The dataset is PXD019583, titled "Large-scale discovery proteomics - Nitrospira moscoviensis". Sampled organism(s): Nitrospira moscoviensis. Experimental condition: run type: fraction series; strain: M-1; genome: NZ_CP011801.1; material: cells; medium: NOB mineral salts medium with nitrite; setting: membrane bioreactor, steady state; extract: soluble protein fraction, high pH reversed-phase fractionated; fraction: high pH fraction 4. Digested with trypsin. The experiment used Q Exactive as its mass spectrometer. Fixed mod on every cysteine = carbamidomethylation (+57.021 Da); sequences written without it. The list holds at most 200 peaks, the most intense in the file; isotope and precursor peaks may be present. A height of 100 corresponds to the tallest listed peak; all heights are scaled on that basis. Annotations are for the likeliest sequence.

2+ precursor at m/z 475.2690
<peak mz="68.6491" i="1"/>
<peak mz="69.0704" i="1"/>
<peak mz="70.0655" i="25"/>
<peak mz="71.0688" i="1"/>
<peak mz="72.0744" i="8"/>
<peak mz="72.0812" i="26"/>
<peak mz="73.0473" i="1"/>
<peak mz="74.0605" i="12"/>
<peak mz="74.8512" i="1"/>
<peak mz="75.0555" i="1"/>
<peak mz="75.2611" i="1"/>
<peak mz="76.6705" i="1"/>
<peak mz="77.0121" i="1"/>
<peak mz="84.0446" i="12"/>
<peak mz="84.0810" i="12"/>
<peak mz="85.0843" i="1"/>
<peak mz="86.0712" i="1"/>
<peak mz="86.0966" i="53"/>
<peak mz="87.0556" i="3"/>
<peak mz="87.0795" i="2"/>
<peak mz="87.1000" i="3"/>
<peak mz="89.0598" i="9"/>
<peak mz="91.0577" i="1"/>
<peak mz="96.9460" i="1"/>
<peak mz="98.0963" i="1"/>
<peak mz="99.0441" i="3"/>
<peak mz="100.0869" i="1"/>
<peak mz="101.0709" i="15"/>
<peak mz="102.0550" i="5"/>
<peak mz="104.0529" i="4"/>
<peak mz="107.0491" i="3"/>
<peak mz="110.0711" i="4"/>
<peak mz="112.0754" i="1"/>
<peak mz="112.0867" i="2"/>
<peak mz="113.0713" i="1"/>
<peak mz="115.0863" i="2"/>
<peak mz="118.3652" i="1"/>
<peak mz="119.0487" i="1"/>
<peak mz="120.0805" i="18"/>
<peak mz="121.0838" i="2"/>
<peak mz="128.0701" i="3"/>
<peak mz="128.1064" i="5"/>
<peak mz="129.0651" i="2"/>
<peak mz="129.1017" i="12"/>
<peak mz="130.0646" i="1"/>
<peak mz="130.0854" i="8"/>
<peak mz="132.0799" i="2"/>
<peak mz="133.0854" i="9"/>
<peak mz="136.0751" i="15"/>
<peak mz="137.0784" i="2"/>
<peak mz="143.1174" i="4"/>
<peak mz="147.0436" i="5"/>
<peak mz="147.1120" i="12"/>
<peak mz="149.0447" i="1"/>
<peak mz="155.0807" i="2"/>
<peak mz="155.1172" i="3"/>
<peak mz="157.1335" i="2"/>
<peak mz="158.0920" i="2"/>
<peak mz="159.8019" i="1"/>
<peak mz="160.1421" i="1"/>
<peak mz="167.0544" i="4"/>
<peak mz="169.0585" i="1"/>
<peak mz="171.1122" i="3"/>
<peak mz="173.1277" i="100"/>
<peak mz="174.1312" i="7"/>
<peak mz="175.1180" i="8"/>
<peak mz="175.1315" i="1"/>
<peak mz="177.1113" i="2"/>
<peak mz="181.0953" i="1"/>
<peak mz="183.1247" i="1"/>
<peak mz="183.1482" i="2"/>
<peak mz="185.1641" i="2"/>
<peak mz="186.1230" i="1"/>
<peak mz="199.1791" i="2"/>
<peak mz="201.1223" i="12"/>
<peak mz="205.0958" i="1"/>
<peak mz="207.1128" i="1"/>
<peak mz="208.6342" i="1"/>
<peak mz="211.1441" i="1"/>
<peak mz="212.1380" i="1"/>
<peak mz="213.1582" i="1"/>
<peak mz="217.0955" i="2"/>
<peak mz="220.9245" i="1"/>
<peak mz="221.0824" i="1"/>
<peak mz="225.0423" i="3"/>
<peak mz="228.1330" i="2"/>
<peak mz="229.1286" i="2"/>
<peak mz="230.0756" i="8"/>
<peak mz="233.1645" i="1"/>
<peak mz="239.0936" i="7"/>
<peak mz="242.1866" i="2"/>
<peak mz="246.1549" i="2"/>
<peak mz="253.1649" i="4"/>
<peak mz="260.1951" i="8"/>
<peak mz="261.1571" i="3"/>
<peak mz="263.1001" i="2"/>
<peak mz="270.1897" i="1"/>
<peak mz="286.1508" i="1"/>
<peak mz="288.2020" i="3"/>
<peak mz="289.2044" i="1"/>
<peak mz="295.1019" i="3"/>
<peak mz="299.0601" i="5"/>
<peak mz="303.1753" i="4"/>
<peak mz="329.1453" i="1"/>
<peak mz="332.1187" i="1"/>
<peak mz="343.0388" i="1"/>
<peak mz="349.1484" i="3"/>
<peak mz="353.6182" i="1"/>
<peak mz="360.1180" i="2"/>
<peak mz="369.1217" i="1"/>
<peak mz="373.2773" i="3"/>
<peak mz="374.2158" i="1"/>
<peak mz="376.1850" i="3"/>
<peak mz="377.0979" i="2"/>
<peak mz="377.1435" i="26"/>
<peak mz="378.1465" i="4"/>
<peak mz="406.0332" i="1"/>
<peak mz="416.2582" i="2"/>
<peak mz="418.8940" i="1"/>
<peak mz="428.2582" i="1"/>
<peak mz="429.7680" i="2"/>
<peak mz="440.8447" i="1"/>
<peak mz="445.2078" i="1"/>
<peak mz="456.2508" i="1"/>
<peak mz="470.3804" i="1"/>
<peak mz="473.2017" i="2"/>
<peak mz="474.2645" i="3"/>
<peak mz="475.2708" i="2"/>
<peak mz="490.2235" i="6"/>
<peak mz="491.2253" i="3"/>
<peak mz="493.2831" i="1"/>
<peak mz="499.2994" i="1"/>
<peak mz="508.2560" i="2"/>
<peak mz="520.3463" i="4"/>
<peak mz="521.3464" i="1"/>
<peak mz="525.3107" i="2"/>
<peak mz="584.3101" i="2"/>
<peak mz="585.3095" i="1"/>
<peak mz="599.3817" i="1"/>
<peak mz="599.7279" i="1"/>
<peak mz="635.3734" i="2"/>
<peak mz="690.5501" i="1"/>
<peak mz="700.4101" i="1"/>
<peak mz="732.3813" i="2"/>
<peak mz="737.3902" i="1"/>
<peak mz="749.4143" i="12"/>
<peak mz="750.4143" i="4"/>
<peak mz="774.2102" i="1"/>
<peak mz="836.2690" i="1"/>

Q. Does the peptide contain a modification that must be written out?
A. None to report.

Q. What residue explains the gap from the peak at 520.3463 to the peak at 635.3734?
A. The separation is 115.0271, consistent with aspartate (D) at residue mass 115.0269.

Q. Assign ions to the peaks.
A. 147.1120 y1, 260.1951 y2, 373.2773 y3, 520.3463 y4, 635.3734 y5, 749.4143 y6, 201.1223 b2, 129.1017 y1-H2O, 130.0854 y1-NH3, 242.1866 y2-H2O, 732.3813 y6-NH3, 74.0605 a1, 173.1277 a2, 475.2708 p²⁺, 230.0756 int. ND, 233.1645 int. FL-CO, 261.1571 int. FL, 263.1001 int. DF, 329.1453 int. VND, 376.1850 int. DFL, 377.1435 int. NDF, 490.2235 int. NDFL, 72.0812 imm V, 84.0810 imm K-NH3, 86.0966 imm L/I, 87.0556 imm N, 120.0805 imm F, 85.0843 imm K-NH3 isotope, 87.1000 imm L/I isotope, 121.0838 imm F isotope, 174.1312 a2 isotope, 378.1465 int. NDF isotope, 491.2253 int. NDFL isotope, 521.3464 y4 isotope, 750.4143 y6 isotope

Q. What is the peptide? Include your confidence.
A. TVNDFLLK, firm, 99%